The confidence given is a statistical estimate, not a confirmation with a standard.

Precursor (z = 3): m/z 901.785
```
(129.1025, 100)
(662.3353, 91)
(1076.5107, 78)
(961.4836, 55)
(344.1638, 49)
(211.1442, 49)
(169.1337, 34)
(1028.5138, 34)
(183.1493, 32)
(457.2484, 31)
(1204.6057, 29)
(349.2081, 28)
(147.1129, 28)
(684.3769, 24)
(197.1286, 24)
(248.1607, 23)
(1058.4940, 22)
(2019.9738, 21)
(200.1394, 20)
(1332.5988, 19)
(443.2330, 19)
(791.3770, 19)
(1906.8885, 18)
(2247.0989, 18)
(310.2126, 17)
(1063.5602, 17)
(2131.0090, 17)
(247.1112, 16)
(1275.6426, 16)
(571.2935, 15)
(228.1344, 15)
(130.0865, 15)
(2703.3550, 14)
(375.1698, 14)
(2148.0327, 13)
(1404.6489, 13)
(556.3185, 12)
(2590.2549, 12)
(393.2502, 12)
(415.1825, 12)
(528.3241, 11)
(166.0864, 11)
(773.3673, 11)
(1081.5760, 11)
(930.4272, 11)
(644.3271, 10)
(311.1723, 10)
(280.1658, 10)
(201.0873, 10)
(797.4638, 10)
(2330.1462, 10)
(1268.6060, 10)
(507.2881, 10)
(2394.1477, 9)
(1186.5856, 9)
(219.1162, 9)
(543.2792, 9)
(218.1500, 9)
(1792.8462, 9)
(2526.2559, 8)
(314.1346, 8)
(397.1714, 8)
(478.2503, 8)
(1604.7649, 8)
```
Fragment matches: 147.1129 is y1 | 248.1607 is y2 | 349.2081 is y3 | 478.2503 is y4 | 662.3353 is y6 | 791.3770 is y7 | 961.4836 is y9 | 1076.5107 is y10 | 1204.6057 is y11 | 1275.6426 is y12 | 1604.7649 is y15 | 1792.8462 is y17 | 1906.8885 is y18 | 2019.9738 is y19 | 2148.0327 is y20 | 2247.0989 is y21 | 2394.1477 is y22 | 2590.2549 is y24 | 211.1442 is b2 | 310.2126 is b3 | 457.2484 is b4 | 556.3185 is b5 | 684.3769 is b6 | 797.4638 is b7 | 129.1025 is y1-H2O | 130.0865 is y1-NH3 | 644.3271 is y6-H2O | 773.3673 is y7-H2O | 1058.4940 is y10-H2O | 1186.5856 is y11-H2O | 2131.0090 is y20-NH3 | 2330.1462 is y22-CH4SO | 2526.2559 is y24-CH4SO | 393.2502 is b4-CH4SO | 1081.5760 is b10-H2O | 183.1493 is a2 | 528.3241 is a5 | 2703.3550 is precursor | 169.1337 is int PV-CO | 197.1286 is int PV | 200.1394 is int AK | 201.0873 is int AE | 219.1162 is int VM[+15.9949]-CO | 228.1344 is int VQ | 247.1112 is int VM[+15.9949] | 314.1346 is int EPS | 344.1638 is int PVM[+15.9949] | 375.1698 is int M[+15.9949]VQ | 415.1825 is int N[+0.9840]GIE | 443.2330 is int PVM[+15.9949]V | 571.2935 is int PVM[+15.9949]VQ
Sequences that fit: {"LPVM[+15.9949]VQINTSAEEAKN[+0.9840]GIEPSETTK": "confident, 99%"}
PTMs: oxidation on M4 and deamidation on N16
Chemical formula: C114H191N29O44S
Monoisotopic mass: 2702.3320 Da
Explained intensity: 87%
Bond coverage: 19 of 24
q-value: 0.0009
Protein match: Pyridoxal phosphate homeostasis protein (LOC118270756, A0A2H1WHM4)
Protein positions: 136-160
Taxon: Spodoptera frugiperda
Observed mass: 2702.333 Da
Order not shown by the fragments: T9-S10, A11-E13, G17-I18, P20-S21

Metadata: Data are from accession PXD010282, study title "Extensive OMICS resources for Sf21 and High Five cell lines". Organisms in this study: Spodoptera frugiperda and Trichoplusia ni. Conditions of this sample: strain: Sf21; material: cells; extract: tryptic peptides, high pH reversed-phase prefractionated; method: MaxQuant Andromeda peak list, HCD FTMS. The peptides result from digestion with trypsin. Fragments with a clear isotope pattern were recalculated as singly charged ions.